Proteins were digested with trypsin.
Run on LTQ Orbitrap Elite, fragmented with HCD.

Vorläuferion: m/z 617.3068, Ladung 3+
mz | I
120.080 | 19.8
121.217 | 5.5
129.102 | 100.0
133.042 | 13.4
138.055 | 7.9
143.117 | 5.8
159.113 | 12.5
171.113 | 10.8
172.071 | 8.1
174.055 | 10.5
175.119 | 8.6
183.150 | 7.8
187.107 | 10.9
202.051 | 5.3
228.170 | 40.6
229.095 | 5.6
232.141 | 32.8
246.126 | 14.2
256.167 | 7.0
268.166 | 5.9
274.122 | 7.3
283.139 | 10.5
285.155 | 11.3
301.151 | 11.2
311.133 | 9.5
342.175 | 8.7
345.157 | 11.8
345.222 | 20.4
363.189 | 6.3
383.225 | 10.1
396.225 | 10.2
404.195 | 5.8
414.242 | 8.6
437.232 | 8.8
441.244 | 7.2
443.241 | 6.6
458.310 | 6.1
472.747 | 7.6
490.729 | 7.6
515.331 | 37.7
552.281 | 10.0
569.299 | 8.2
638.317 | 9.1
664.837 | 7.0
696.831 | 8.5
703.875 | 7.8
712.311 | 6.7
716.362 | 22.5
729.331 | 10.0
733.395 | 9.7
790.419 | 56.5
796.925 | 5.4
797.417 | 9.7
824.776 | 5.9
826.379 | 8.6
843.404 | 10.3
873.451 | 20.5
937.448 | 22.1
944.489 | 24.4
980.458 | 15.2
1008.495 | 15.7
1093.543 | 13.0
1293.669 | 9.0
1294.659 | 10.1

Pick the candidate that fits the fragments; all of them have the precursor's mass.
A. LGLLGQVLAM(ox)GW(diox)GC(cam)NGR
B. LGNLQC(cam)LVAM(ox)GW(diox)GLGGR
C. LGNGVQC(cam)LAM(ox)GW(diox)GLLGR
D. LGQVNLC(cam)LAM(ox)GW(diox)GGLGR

Option C: LGNGVQC(cam)LAM(ox)GW(diox)GLLGR. The b and y ions that match come to 3 for A, 4 for B, 15 for C and 4 for D.

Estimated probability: 0.90
Peak labels: 175.119 = y1 +R, 232.141 = y2 +G, 345.222 = y3 +L, 458.310 = y4 +L, 515.331 = y5 +G, 733.395 = y6 +W(diox), 790.419 = y7 +G, 937.448 = y8 +M(ox), 1008.495 = y9 +A, 171.113 = b2 +LG, 285.155 = b3 +N, 342.175 = b4 +G, 441.244 = b5 +V, 569.299 = b6 +Q, 729.331 = b7 +C(cam), 716.362 = y6-NH3, 873.451 = y8-CH4SO, 944.489 = y9-CH4SO, 696.831 = y12-NH3++, 552.281 = b6-NH3, 712.311 = b7-NH3, 143.117 = a2, 345.157 = int C(cam)LA, 133.042 = immonium C(cam)